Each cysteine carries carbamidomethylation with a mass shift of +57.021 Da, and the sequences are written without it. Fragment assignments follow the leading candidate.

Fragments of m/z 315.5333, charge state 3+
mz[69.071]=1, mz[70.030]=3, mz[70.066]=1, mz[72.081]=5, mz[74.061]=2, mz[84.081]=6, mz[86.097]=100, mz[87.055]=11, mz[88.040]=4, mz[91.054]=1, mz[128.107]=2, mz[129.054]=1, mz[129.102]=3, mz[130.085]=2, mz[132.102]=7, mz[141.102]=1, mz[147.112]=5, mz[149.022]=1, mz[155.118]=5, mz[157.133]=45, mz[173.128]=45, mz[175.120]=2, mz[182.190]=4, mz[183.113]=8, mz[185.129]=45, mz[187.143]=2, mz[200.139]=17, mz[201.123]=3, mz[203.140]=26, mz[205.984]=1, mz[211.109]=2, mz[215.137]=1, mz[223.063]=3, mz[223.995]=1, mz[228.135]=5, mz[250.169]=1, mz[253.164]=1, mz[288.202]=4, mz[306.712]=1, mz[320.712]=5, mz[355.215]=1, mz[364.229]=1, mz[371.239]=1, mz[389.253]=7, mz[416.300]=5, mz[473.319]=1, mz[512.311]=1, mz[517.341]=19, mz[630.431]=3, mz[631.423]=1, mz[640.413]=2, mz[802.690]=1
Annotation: 147.11 (y1 +K); 74.06 (y1 2+); 416.30 (y3 +LR); 517.34 (y4 +T); 630.43 (y5 +L); 201.12 (b2 +SL); 129.10 (y1-H2O); 130.09 (y1-NH3); 200.14 (y3-NH3 2+); 250.17 (y4-H2O 2+); 306.71 (y5-H2O 2+); 364.23 (y6-NH3 2+); 183.11 (b2-H2O); 173.13 (a2); 187.14 (int LT-CO); 215.14 (int LT); 228.14 (int LN); 371.24 (int TLR); 84.08 (Imm-K-NH3); 86.10 (Imm-L/I); 87.06 (Imm-N)
Leading candidate: SLNLTLRK 95%
Molecular formula: C41H77N13O12 | Monoisotopic mass: 943.5815 Da | Error: -3.6 ppm | Matched intensity: 56% | Species: Saccharomyces cerevisiae | Precursor neutral mass: 943.578 Da

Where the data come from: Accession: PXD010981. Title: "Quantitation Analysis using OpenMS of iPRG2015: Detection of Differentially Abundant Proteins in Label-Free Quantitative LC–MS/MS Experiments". Taxon: Saccharomyces cerevisiae. Recorded for this sample: strain: S288c (ATCC 204508); material: tryptic digest of whole cells with spiked-in protein digests; spike-in mixture: sample 1. Protein cleavage by trypsin. The measurements used Q Exactive as the mass spectrometer and HCD for fragmentation.